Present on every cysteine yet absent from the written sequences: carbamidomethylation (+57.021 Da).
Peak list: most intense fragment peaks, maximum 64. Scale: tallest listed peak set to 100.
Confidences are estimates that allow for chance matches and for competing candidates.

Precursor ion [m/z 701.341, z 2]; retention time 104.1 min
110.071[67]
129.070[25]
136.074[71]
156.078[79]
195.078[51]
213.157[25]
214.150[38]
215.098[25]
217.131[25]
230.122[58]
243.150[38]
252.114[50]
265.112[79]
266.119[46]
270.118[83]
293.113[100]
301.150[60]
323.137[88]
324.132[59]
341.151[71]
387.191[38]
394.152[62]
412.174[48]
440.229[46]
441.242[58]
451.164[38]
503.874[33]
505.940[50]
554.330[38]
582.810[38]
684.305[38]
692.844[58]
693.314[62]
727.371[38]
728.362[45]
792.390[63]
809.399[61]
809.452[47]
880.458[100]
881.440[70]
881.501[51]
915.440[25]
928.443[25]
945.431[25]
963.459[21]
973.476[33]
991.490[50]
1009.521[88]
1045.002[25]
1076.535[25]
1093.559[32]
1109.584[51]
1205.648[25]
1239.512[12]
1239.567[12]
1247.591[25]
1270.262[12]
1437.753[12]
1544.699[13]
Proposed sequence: YETQAQQIVANH
Reliability: confident
Lower-ranked matches: none found
Formula: C60H92N18O21
Explained intensity: 36%
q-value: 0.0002
Precursor neutral mass: 1400.667 Da
Order taken from the database: Y1-E2, T3-Q4, A5-I8
Assigned peaks:
293.113	b2
880.458	y8
270.118	y2
156.078	y1
341.151	y3
136.074	Y immonium
110.071	H immonium
792.390	y7-17
301.150	internal-TQA
324.132	y3-17
441.242	internal-AQQI
1109.584	y10
991.490	y9-17
440.229	y4
945.431	b8-17

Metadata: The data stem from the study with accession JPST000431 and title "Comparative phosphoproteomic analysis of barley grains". Sample details: organism: Hordeum vulgare; material: seed embryo; extract: phosphopeptide enrichment (HAMMOC). Proteolysis: trypsin. Instrument: TripleTOF 5600.